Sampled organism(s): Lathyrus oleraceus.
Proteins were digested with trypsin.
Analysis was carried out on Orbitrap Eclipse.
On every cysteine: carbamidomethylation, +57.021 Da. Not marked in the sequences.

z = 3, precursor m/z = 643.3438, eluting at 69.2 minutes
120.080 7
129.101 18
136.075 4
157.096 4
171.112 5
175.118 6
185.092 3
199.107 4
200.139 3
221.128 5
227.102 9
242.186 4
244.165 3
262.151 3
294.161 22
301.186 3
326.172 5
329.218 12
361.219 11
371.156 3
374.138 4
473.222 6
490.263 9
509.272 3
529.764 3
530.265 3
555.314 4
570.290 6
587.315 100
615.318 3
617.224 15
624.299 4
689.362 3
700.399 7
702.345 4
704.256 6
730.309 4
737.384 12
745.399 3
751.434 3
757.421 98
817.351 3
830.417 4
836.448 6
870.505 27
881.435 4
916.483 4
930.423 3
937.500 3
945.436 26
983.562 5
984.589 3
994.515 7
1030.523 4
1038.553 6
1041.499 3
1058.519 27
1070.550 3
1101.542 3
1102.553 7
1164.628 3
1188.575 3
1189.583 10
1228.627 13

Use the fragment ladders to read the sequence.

The 3+ precursor ion, m/z 643.3438, has neutral mass 1927.010 Da.

y-ion ladder, read starting at the C-terminus, from H2O plus a proton (19.018):
y1 175.118: +156.100 = R
y2 262.151: +87.033 = S
y3 361.219: +99.068 = V
y4 490.263: +129.044 = E
y5 587.315: +97.052 = P
y6 700.399: +113.084 = L/I
y7 757.421: +57.022 = G
y8 870.505: +113.084 = L/I
From the end of the y ladder to the whole peptide (MH+): 1057.51 = a gap, left open

b ions, from the N-terminus, starting at a proton (1.007):
b2 242.186: +241.179 = possibly K + L/I
b3 329.218: +87.032 = S
b5 555.314: +226.096 = possibly E + P
b6 702.345: +147.031 = M(+15.99)
b8 945.436: +243.091 = possibly D + Q, or E + N, or G + W
b9 1058.519: +113.083 = L/I
b11 1228.627: +170.108 = possibly A + V, or G + L/I

The steps fix {241.179}S{226.096}M[Oxidation]{243.091}LLGLPEVSR, where a mass stands for residues that they leave open. I and L are not distinguished.

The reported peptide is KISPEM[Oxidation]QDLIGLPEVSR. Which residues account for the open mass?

241.179 Da is KI, whose residues add up to 241.179.
226.096 Da is PE, whose residues add up to 226.095.
243.091 Da is QD, whose residues add up to 243.086.
Whole peptide: calculated 1927.008 Da, measured 1927.010.

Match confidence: 0.99
Assignments: 175.118 y1 | 262.151 y2 | 361.219 y3 | 490.263 y4 | 587.315 y5 | 294.161 y5++ | 700.399 y6 | 757.421 y7 | 870.505 y8 | 242.186 b2 | 329.218 b3 | 555.314 b5 | 702.345 b6 | 945.436 b8 | 473.222 b8++ | 1058.519 b9 | 529.764 b9++ | 1228.627 b11 | 570.290 y5-NH3 | 881.435 b8-CH4SO | 994.515 b9-CH4SO | 1041.499 b9-NH3 | 1164.628 b11-CH4SO | 1030.523 a9 | 157.096 internal SP-CO | 171.112 internal IG | 185.092 internal SP | 199.107 internal PE-CO | 227.102 internal PE | 326.172 internal PEV | 374.138 internal PEM[Oxidation] | 617.224 internal PEM[Oxidation]QD | 730.309 internal PEM[Oxidation]QDL | 530.265 b9++ isotope